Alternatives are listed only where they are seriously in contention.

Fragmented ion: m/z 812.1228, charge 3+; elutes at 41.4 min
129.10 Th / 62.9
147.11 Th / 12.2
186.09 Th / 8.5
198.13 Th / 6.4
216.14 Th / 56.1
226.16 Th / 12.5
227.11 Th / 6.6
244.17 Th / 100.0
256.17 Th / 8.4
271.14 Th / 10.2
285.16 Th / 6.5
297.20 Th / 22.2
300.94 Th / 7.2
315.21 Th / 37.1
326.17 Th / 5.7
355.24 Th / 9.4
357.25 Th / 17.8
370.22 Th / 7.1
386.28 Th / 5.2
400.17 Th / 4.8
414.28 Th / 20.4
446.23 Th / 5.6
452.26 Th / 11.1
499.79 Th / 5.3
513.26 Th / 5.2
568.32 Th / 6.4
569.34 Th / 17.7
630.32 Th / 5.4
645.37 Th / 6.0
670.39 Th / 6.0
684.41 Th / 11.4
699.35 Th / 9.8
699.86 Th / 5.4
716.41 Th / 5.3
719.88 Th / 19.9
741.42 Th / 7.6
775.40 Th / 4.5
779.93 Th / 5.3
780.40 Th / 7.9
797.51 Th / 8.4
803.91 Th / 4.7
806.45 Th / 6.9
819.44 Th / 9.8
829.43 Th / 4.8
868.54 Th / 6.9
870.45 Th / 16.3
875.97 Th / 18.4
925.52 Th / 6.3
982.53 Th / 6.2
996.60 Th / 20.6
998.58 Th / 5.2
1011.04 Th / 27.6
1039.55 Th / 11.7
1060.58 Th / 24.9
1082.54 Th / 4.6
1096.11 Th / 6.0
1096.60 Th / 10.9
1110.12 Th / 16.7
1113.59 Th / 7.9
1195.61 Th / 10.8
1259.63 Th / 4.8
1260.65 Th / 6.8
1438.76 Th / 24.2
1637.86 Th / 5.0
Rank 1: SKVVGNVIAQPEVDKEATPDIPK
How sure: 0.99
Modifications: none; Molecular formula: C107H180N28O36; Monoisotopic mass: 2433.3115 Da; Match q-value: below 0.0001; Organism: Leuconostoc gelidum; Precursor neutral mass: 2433.347 Da; Order not shown by the fragments: S1-K2, P11-V13, K15-E16, P19-D20
Interpreted peaks: 129.10 is y1-H2O | 147.11 is y1 | 198.13 is b2-H2O | 216.14 is b2 | 226.16 is y2-H2O | 227.11 is internal-PE | 244.17 is y2 | 256.17 is internal-VVG | 271.14 is internal-VGN | 297.20 is b3-H2O | 315.21 is b3 | 326.17 is internal-PEV | 357.25 is y3 | 370.22 is internal-VVGN | 386.28 is a4 | 414.28 is b4 | 499.79 is y9^2 | 568.32 is b6-NH3 | 569.34 is y5 | 670.39 is y6 | 684.41 is b7 | 719.88 is y13^2 | 741.42 is y7 | 775.40 is y14-NH3^2 | 806.45 is parent-NH3^3 | 819.44 is y15^2 | 868.54 is b9 | 875.97 is y16^2 | 925.52 is y17^2 | 982.53 is y18^2 | 996.60 is b10 | 1011.04 is y19^2 | 1039.55 is b20^2 | 1060.58 is y20^2 | 1110.12 is y21^2 | 1113.59 is y10 | 1438.76 is y13 | 1637.86 is y15

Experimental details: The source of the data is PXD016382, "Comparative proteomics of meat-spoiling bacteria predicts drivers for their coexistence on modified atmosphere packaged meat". Sample details: material: bacterial cells; medium: meat simulation medium; time: exponential growth phase. The sample was digested using trypsin. Instrument: Q Exactive HF-X, HCD.